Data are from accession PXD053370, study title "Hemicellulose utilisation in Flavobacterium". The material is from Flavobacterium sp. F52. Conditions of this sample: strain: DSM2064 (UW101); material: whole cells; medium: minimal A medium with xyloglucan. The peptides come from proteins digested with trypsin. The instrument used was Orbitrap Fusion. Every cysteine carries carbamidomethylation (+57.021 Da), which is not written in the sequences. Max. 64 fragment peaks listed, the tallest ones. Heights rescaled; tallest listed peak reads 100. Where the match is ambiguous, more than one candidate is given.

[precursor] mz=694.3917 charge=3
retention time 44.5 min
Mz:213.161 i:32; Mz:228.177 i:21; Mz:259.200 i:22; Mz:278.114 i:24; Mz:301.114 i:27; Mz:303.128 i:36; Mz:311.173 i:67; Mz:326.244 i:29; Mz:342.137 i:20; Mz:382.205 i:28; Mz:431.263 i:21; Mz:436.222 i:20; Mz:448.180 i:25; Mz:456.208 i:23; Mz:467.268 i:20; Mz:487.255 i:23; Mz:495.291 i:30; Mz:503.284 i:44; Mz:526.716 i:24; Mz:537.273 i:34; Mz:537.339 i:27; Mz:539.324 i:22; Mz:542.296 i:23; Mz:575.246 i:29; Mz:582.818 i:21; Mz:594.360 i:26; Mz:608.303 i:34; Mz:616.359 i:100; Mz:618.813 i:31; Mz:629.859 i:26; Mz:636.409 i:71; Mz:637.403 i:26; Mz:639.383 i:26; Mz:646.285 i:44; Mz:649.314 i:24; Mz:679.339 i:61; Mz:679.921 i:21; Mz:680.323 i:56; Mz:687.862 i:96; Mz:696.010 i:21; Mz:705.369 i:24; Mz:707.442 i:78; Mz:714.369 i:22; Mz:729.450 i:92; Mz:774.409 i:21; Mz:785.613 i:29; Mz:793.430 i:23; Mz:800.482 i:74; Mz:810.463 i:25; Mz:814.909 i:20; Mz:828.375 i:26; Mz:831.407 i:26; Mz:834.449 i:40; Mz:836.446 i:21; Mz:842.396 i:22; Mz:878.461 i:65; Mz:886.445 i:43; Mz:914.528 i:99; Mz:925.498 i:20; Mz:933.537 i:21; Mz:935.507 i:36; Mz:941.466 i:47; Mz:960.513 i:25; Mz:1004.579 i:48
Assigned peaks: 503.284 [y4+] | 616.359 [y5+ +L] | 729.450 [y6+ +L] | 800.482 [y7+ +A] | 914.528 [y8+ +N] | 687.862 [y12++] | 878.461 [y16++] | 213.161 [b2+ +IV] | 326.244 [b3+ +I] | 537.339 [b5+ +PN] | 636.409 [b6+ +V] | 707.442 [b7+ +A] | 933.537 [b9+ +PE] | 1004.579 [b10+ +A] | 714.369 [y13-H2O++] | 311.173 [int(PNV)] | 382.205 [int(PNVA)] | 575.246 [int(PEAYN)] | 608.303 [int(PNVAPE)] | 646.285 [int(PEAYNA)]
Matches: {"IVIPNVAPEAYNALLNLEK": "99%"}
Error: -1.7 ppm
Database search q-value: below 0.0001
Protein: Alkylhydroperoxidase (NU08_3315, A0A444VWA2)
Location: 5-23
Observed mass: 2080.153 Da